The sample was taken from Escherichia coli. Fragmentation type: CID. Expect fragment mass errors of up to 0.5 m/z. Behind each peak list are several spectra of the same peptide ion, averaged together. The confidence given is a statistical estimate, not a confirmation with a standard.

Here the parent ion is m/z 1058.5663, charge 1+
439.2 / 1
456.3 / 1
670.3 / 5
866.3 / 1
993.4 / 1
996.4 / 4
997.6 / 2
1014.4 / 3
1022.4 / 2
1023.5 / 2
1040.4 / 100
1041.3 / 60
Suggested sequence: QMEITPAIR (prob. 90%)
Mods: none
Elemental formula: C45H79N13O14S
Calculated mass: 1057.5590 Da
Backbone bonds with an ion: 1 of 8
Organism: Escherichia coli
Order not fixed by the main ion series: Q1-E3, I4-R9
Peak labels: y6+ (670.3), parent-H2O+ (1040.4)